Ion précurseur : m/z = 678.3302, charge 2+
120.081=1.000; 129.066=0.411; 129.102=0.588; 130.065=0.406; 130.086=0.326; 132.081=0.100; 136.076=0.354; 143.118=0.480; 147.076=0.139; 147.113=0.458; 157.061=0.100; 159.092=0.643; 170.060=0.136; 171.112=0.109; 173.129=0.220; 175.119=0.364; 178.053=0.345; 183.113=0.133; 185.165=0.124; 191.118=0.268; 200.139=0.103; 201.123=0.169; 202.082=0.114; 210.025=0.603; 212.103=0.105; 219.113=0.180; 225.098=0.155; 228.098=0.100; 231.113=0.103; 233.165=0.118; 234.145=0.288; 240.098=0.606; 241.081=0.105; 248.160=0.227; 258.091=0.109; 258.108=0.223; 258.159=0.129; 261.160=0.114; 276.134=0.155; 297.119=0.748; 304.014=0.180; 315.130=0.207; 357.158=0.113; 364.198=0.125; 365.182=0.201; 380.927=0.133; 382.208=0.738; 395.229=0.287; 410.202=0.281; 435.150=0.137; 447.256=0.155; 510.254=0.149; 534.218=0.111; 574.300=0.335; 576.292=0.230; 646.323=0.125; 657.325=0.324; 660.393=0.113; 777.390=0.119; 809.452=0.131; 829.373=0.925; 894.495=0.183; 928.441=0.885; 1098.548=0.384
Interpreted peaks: {"y1 +K": 147.11, "y2 +T": 248.16, "y3 +F": 395.23, "y4 +D": 510.25, "y5 +F": 657.33, "y7 +GD": 829.37, "y8 +V": 928.44, "y10 +GI": 1098.55, "b2 +EQ": 258.11, "b3 +G": 315.13, "y1-H2O": 129.10, "y1-NH3": 130.09, "b2-H2O": 240.10, "b2-NH3": 241.08, "b3-H2O": 297.12, "b4-H2O": 410.20, "int(GI-CO)": 143.12, "int(GI)": 171.11, "int(GDFD)": 435.15, "immonium F": 120.08}
Match: EQGIVGDFDFTK
How sure: high, 99%
Intensity explained: 48% | Bonds covered: 9 of 11 | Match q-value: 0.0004 | Protein: Serine/threonine-protein kinase 31 (STK31, Q9BXU1) | Protein positions: 866-877 | Protein's organism: Homo sapiens | Observed mass: 1354.646 Da | Order not fixed by the main ion series: E1-Q2, G6-D7

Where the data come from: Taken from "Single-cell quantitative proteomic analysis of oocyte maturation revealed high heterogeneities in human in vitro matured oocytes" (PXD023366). Derived from Homo sapiens. Sample details: material: oocyte (single cell); time: metaphase II; treatment: in vivo maturation. The proteins were cleaved with trypsin. Acquisition: HCD on Q Exactive HF.